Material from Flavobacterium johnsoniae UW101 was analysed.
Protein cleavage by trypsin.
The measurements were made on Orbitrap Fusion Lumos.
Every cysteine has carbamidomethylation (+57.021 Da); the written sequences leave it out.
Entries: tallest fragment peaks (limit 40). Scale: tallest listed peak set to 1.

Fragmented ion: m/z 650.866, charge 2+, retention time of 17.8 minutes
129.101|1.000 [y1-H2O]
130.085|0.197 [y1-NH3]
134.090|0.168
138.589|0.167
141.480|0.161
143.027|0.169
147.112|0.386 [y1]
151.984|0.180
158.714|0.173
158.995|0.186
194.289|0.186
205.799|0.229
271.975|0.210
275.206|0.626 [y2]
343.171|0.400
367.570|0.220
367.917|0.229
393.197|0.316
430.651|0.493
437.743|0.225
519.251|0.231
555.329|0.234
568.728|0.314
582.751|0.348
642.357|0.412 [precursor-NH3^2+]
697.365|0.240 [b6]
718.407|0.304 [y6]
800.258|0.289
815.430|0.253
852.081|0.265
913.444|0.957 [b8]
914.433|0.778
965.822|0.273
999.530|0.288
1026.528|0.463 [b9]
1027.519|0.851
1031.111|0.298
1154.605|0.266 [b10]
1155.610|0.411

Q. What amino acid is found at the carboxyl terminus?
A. Lysine, K.

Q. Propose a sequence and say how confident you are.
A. RANQINSEIKK - confident, 99%

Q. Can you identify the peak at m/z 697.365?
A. The annotation at m/z 697.365 is b6, which stands for the first 6 residues (RANQIN), charge 1+.

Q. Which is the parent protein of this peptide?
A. RNA polymerase Rpb6 (Fjoh_3468, A5FE80), residues 37 to 47.

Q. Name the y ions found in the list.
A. y1, y2 and y6.